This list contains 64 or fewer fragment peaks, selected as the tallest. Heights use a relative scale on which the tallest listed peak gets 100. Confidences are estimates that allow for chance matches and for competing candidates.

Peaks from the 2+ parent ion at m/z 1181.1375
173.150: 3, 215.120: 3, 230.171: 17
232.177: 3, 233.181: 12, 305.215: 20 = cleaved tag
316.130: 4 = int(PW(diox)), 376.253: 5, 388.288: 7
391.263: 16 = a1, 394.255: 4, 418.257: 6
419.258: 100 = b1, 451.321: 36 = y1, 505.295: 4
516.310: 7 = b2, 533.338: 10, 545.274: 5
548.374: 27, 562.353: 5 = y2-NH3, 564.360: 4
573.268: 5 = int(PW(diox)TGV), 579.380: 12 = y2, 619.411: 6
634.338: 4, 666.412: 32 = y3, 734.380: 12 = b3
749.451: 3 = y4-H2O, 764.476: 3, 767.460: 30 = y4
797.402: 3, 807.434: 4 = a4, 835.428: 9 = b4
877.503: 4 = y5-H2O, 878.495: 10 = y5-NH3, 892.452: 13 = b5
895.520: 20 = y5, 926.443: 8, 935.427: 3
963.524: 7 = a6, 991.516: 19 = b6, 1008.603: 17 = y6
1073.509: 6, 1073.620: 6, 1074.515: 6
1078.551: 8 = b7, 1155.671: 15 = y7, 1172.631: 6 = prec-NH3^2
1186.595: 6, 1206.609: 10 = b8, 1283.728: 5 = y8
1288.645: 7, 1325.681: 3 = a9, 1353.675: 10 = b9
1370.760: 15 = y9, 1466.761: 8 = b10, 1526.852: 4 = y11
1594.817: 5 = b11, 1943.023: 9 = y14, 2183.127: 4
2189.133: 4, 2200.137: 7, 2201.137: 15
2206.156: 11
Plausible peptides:
#1 (tmtpro)-NPW(diox)TGVSQFLQTSQK(tmtpro) (confidence 90%)
Modifications: a TMTpro tag on the N-terminus, dioxidation on W3 and a TMTpro tag on K15; Elemental formula: C93[13C]14H167N23[15N]4O32; Theoretical neutral mass: 2360.2622 Da; Precursor error: -0.7 ppm; Backbone bonds with an ion: 14 of 14; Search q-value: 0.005; From protein: Ethanolamine-phosphate cytidylyltransferase (PCYT2, Q99447); Position in protein: 185-199; Protein's organism: Homo sapiens; Precursor neutral mass: 2360.260 Da; Residues whose order the peaks leave open: none

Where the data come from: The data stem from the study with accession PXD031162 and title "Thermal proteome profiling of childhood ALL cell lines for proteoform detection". This sample is of Homo sapiens origin. Recorded for this sample: material: cells; health: childhood B cell precursor acute lymphoblastic leukemia; extract: soluble protein after heat treatment; fraction: 57. Proteolysis: trypsin. Recorded with HCD fragmentation (instrument: Q Exactive HF).